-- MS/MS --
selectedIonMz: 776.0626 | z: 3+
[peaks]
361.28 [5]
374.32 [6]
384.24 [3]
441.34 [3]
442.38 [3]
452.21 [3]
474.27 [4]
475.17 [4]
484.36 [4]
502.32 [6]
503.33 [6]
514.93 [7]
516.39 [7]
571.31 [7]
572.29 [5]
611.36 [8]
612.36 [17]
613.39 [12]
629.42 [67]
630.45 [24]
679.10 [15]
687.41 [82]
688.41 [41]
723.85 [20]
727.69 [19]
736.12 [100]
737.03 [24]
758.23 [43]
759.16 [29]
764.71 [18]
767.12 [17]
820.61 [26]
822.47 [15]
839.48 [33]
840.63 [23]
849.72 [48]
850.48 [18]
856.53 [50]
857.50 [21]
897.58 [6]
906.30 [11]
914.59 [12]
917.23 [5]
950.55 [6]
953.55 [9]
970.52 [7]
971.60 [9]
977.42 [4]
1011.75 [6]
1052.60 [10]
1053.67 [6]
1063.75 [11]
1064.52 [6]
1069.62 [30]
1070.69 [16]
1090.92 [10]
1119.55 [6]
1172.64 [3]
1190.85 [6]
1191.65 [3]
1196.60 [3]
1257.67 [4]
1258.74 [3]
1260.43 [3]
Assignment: SLNSNININVNN(+0.98)NNIGQQQVK
Match confidence: 0.40
Alternative assignments: SLNSNININVNNN(+0.98)NIGQQQVK (0.35); SLNSNININVN(+0.98)NNNIGQQQVK (0.15)
From protein: SWI/SNF chromatin-remodeling complex subunit SWI1 (SWI1, P09547) | Protein positions: 573-593 | Protein's organism: Saccharomyces cerevisiae
Explained peaks, taking the likeliest candidate: y3 at 374.32, y4 at 502.32, y5 at 630.45, y6 at 687.41, y8 at 914.59, y9++ at 514.93, y11 at 1257.67, y12++ at 679.10, y13++ at 736.12, y15++ at 849.72, y16++ at 906.30, y19++ at 1063.75, b5 at 516.39, b8 at 856.53, b9 at 970.52, b10 at 1069.62, b15++ at 820.61, b20++ at 1090.92, y4-H2O at 484.36, b4-H2O at 384.24, b6-H2O at 611.36, b8-NH3 at 839.48, b9-NH3 at 953.55, b10-NH3 at 1052.60, b6-NH3 or y5-H2O at 612.36, b6 or y11++ at 629.42, y6 isotope at 688.41, b8 isotope at 857.50, b10-NH3 isotope at 1053.67, b10 isotope at 1070.69, y11 isotope at 1258.74

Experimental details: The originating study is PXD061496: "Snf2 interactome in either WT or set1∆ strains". Biological source: Saccharomyces cerevisiae. Recorded for this sample: material: Snf2-GFP affinity purification; extract: GFP nanobody pull-down, in-gel trypsin digest. The digest was prepared with trypsin. Instrument of acquisition: Orbitrap Fusion. Fragment m/z values are accurate only to about 0.5.